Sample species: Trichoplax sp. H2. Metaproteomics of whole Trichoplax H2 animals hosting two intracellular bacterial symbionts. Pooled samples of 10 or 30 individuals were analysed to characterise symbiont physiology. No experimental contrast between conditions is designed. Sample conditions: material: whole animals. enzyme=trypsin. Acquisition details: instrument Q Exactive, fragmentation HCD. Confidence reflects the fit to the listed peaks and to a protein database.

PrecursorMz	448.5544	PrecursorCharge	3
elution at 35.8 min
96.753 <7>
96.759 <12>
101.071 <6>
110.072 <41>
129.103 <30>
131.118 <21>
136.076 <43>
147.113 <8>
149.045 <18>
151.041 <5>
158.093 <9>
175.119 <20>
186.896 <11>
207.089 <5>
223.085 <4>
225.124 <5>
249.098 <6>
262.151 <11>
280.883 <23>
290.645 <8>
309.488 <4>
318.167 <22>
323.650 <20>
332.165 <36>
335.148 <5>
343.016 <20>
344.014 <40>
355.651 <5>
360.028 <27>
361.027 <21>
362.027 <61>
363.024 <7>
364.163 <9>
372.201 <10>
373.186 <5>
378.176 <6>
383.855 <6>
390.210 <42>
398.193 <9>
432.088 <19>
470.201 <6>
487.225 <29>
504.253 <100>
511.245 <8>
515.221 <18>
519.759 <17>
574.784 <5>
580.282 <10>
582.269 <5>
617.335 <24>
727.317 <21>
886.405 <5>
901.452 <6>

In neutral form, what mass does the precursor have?
1342.641 Da, found by subtracting 1.00728 from the m/z and multiplying the difference by 3.

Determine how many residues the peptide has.
11 amino acid residues.

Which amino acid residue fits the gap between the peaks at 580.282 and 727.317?
The spacing of 147.035 matches methionine (M) with oxidation, whose residue mass is 147.035.

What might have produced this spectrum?
- IQHSNM(ox)LNQSR: almost certain

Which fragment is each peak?
  101.071 Q immonium
  110.072 H immonium
  158.093 y1-NH3
  175.119 y1
  225.124 b2-NH3
  262.151 y2
  290.645 b5^2+
  355.651 b6-NH3^2+
  364.163 b6^2+
  372.201 y3-H2O
  373.186 y3-NH3
  390.210 y3
  487.225 y4-NH3
  504.253 y4
  580.282 b5
  617.335 y5
  727.317 b6
  901.452 y8-CH4SO

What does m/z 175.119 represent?
m/z 175.119 is labelled y1, which refers to the last residue (R), charge 1+.

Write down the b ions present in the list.
b5 and b6.

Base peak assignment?
The peak at m/z 504.253 is y4: the last 4 residues (NQSR), charge 1+.

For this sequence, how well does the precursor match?
The computed m/z is 448.5543; the error is therefore +0.1 ppm.